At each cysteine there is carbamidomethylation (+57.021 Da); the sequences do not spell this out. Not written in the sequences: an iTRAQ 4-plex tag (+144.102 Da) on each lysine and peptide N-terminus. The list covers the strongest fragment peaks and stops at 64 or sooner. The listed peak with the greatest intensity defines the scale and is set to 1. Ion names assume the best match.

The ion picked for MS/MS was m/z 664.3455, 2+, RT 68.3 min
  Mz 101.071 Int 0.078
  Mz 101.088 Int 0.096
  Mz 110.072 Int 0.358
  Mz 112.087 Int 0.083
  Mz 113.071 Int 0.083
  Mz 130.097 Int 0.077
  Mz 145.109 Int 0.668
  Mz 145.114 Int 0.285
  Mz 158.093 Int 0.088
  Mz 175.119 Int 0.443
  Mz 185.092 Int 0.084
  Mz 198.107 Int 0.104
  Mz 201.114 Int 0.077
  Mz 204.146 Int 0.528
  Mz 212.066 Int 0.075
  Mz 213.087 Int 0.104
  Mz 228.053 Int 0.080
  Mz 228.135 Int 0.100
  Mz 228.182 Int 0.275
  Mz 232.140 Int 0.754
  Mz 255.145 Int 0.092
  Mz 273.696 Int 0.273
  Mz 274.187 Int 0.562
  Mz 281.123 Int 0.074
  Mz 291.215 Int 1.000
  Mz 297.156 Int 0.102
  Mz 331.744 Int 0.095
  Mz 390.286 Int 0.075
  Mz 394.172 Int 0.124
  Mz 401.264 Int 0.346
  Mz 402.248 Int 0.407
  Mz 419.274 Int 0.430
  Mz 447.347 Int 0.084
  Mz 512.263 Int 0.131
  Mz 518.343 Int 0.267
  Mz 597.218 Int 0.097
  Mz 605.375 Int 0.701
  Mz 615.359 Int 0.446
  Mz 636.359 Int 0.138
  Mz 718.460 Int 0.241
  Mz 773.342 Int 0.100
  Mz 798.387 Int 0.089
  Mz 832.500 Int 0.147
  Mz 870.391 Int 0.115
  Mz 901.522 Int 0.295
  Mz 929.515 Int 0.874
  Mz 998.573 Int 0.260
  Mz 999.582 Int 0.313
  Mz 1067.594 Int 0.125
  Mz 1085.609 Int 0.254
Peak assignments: 291.22 is y1, 419.27 is y2, 518.34 is y3, 605.38 is y4, 718.46 is y5, 832.50 is y6, 232.14 is b1, 274.19 is y1-NH3, 401.26 is y2-H2O, 402.25 is y2-NH3, 901.52 is y7-H3PO4, 998.57 is y8-H3PO4, 512.26 is b4-H3PO4, 204.15 is a1, 615.36 is prec-H3PO4++, 228.14 is internal NI, 101.07 is imm Q, 145.11 is intact tag, 999.58 is y8-H3PO4 isotope
Candidate: SPS[Phospho]NISVQK 0.99
Formula: C48[13C]6H95N14[15N]2O20P
Precursor mass error: -1.8 ppm
Intensity explained: 60%
Bond coverage: 7 of 8
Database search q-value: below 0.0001
Organism: Mus musculus
Precursor neutral mass: 1326.676 Da

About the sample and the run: Sample origin: Mus musculus. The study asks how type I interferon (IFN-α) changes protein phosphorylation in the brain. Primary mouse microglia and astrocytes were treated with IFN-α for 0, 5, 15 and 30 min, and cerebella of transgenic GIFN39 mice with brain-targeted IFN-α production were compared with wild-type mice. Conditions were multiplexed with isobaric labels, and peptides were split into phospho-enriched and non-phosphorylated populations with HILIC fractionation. Sample details: material: primary astrocytes; extract: singly phosphorylated peptides; fraction: 2. Cleavage enzyme: trypsin. Recorded on Q Exactive.